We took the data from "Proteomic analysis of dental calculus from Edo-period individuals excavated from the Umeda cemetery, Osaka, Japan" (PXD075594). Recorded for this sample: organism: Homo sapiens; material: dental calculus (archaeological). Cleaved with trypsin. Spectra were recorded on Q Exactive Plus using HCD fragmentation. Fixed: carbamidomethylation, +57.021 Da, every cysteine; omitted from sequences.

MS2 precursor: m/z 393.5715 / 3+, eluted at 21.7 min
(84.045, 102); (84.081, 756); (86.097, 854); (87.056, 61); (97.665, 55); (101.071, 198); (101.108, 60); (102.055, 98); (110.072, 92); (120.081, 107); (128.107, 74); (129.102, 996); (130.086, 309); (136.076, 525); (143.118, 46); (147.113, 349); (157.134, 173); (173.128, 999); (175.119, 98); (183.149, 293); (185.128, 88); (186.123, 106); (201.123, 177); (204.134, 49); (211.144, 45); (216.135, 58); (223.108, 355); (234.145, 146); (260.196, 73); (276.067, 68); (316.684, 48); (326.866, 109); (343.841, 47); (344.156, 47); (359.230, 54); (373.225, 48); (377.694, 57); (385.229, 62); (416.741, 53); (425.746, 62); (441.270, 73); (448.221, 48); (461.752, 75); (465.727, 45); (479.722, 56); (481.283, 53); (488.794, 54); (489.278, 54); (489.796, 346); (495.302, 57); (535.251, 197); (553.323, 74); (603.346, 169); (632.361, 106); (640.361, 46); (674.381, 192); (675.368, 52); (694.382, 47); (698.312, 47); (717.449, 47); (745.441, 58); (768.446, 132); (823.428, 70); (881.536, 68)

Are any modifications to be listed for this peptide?
No, there is none to report.

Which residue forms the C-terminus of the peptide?
Lysine, i.e. K.

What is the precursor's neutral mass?
Neutral mass: 1177.693 Da; formula: (m/z − 1.00728) × 3.

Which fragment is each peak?
147.113 [y1 +K]; 234.145 [y2 +S]; 768.446 [y6]; 881.536 [y7 +I]; 441.270 [y7 2+]; 489.796 [y8 2+ +P]; 326.866 [y8 3+]; 201.123 [b2 +TV]; 416.741 [b7 2+]; 129.102 [y1-H2O]; 130.086 [y1-NH3]; 216.135 [y2-H2O]; 481.283 [y8-NH3 2+]; 173.128 [a2]; 495.302 [internal PIQR]; 632.361 [internal PIQRH]; 84.045 [immonium Q-NH3]; 84.081 [immonium K-NH3]; 86.097 [immonium L/I]; 101.071 [immonium Q]; 101.108 [immonium K]; 110.072 [immonium H]

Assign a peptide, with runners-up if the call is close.
TVPIQRHLSK (99%)